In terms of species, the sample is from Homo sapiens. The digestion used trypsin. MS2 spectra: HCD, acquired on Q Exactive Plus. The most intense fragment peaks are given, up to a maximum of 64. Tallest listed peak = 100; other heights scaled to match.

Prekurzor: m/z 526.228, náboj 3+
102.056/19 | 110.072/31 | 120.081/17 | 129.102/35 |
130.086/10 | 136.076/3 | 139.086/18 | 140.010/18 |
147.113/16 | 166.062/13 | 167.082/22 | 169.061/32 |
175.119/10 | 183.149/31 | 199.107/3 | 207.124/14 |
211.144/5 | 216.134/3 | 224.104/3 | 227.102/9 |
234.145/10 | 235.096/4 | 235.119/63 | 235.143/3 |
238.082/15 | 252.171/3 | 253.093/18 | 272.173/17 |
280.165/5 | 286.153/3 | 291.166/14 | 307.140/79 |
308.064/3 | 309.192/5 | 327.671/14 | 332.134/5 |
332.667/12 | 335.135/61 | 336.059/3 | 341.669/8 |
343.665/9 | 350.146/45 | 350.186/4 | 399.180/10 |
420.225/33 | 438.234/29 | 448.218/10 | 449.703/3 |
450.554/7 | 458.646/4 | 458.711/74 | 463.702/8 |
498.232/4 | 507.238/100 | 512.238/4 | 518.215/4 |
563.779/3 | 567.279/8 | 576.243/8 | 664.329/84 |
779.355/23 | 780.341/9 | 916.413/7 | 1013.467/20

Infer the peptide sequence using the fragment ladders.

The 3+ precursor at m/z 526.228 corresponds to a neutral mass of 1575.662 Da.

y fragments, read from the C-terminus, starting with one water and one proton (19.018):
y1 147.113: +128.095 = K
y2 234.145: +87.032 = S
y3 291.166: +57.021 = G
y4 438.234: +147.068 = F
y5 567.279: +129.045 = E
y6 664.329: +97.050 = P
y7 779.355: +115.026 = D
y8 916.413: +137.058 = H
y9 1013.467: +97.054 = P
Last y -> MH+ (whole peptide): 563.20 = unidentified residues

Partial sequence: {563.20}PHDPEFGSK.

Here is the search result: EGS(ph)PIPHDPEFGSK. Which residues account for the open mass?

EGS(ph)PI accounts for the 563.20 gap (calc. 563.199).
Peptide mass: 1575.661 Da (calculated).

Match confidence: near certain, 99%
Fragment ions:
147.113,y1
234.145,y2
291.166,y3
438.234,y4
567.279,y5
664.329,y6
332.667,y6²⁺
779.355,y7
916.413,y8
458.711,y8²⁺
1013.467,y9
507.238,y9²⁺
563.779,y10²⁺
129.102,y1-H2O
130.086,y1-NH3
216.134,y2-H2O
420.225,y4-H2O
449.703,y8-H2O²⁺
498.232,y9-H2O²⁺
169.061,b2-H2O
336.059,b3-H2O
102.056,a1
183.149,internal PI-CO
199.107,internal PE-CO
207.124,internal PH-CO
211.144,internal PI
227.102,internal PE
235.119,internal PH
253.093,internal HD
350.146,internal PHD
576.243,internal PHDPE
110.072,immonium H
120.081,immonium F